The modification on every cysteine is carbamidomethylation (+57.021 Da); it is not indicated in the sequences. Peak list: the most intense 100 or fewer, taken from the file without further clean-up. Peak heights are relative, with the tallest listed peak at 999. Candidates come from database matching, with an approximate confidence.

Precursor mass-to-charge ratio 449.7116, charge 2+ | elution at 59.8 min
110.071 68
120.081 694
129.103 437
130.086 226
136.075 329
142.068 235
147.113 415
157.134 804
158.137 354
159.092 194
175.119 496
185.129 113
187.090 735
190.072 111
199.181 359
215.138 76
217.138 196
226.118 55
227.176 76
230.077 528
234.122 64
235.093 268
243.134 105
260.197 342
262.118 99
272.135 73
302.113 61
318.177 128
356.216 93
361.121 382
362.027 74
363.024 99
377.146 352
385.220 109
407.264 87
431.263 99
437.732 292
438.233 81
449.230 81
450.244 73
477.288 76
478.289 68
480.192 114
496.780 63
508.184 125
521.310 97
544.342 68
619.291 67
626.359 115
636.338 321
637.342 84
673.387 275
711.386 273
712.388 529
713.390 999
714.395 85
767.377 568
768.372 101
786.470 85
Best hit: MMDNFLK - 99%
Molecular formula: C39H63N9O11S2; Precursor error: -0.2 ppm; Explained intensity: 32%; Cleavages seen: 6 of 6; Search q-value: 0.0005; Species: Solanum lycopersicum; Measured neutral mass: 897.409 Da
Labelled peaks:
147.11,y1+ +K
260.20,y2+ +L
407.26,y3+ +F
521.31,y4+ +N
636.34,y5+ +D
767.38,y6+ +M
129.10,y1-H2O+
130.09,y1-NH3+
235.09,a2+
361.12,int(MDN)
377.15,int(DNF)
508.18,int(MDNF)
120.08,Imm-F
637.34,y5+ M+1
Likely co-fragmented peptide: ILELIGNK [z=2] - b2+ 227.18, y3+ 318.18, b3+ 356.22, y4+ 431.26, y5+ 544.34, y6+ 673.39, y7+ 786.47

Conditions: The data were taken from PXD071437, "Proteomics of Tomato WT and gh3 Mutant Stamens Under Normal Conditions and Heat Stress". Species sampled: Solanum lycopersicum. Conditions of this sample: strain: Micro-Tom; material: stamens from 10 mm floral buds. The proteins were cleaved with trypsin. Measurements were performed with Q Exactive as the instrument.